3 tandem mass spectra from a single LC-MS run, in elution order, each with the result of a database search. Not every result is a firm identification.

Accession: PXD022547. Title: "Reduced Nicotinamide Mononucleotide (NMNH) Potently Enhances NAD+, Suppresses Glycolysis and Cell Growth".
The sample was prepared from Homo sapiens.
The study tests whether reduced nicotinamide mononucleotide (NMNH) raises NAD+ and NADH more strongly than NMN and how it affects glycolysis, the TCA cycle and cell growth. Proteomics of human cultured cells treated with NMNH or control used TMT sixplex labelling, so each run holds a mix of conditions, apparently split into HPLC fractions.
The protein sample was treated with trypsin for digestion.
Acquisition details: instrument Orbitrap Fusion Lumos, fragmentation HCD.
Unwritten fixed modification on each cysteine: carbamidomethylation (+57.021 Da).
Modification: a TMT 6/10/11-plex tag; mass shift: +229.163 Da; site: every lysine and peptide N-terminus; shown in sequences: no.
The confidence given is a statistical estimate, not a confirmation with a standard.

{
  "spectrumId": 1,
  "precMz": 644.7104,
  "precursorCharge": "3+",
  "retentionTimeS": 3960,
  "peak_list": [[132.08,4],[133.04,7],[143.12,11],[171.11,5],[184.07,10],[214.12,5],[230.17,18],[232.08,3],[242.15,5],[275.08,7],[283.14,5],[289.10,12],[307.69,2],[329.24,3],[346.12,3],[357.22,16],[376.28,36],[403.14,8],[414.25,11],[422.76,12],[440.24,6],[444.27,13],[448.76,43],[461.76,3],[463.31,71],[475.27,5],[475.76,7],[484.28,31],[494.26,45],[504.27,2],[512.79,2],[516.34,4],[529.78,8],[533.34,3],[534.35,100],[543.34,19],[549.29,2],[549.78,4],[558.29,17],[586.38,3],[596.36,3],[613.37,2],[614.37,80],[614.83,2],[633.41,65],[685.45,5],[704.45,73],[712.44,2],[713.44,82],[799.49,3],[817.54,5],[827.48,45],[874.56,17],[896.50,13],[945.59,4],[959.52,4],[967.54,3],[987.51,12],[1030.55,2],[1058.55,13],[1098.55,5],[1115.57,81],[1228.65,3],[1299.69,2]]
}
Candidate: EQQIVIQSSGGLSK
Match confidence: less likely
Ion assignments:
- y2, 463.31
- y4, 633.41
- b5, 827.48
- y1, 376.28
- tag ion, 230.17
- a5, 799.49
Further peaks fit a co-eluting peptide: VDVAVNCAGIAVASK [z=3] - b2 444.27, y3 534.35, b3 543.34, b4 614.37, y5 704.45, b5 713.44, y6 817.54, y7 874.56, y8 945.59, b7 987.51, b8 1058.55, b9 1115.57, b10 1228.65, b11 1299.69

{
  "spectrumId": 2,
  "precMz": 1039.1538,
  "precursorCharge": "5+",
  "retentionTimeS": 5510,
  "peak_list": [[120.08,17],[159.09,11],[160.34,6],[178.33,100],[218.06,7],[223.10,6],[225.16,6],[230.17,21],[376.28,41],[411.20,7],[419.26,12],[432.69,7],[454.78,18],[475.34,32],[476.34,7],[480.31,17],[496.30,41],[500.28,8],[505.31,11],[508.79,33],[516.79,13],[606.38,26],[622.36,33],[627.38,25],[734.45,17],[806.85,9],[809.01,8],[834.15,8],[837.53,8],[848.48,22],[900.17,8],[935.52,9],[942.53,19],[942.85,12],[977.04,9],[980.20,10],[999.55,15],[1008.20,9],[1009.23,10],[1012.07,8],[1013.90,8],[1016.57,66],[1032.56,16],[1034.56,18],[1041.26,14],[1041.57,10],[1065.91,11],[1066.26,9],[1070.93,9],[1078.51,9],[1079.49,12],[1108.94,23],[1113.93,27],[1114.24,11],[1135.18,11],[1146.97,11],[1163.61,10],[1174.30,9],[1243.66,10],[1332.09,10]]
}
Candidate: IHFPLATYAPVISAEKAYH[Oxidation]EQLSVAEITNACFEPANQMVK
Match confidence: about even
Next best: IHFPLATYAP[Oxidation]VISAEKAYHEQLSVAEITNACFEPANQMVK - less likely
Ion assignments (first sequence):
- y7, 1016.57
- y1, 376.28
- b7-H2O²⁺, 496.30
- y7²⁺, 508.79
- b9²⁺, 622.36
- y2, 475.34
- y3, 606.38
- b3, 627.38
- y5, 848.48
- tag ion, 230.17
- b6²⁺, 454.78
- immonium F, 120.08
- b2, 480.31
- y4, 734.45
- y7-NH3, 999.55
- b5²⁺, 419.26
- b7²⁺, 505.31
- y7-NH3²⁺, 500.28
- b5, 837.53

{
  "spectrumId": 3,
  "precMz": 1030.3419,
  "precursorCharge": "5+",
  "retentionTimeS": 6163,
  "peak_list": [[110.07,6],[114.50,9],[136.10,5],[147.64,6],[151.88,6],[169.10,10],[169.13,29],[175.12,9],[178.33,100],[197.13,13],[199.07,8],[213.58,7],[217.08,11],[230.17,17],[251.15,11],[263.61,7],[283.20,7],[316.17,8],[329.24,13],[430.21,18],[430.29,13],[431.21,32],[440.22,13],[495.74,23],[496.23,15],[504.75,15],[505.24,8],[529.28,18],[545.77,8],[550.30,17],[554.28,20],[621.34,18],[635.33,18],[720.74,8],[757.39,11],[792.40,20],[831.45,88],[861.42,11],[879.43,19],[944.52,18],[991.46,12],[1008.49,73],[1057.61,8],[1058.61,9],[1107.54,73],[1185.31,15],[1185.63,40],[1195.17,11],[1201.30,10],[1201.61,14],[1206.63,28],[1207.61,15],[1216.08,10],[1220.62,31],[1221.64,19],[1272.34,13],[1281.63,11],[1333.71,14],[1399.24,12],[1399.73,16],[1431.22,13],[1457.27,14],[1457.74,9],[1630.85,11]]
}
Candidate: no confident match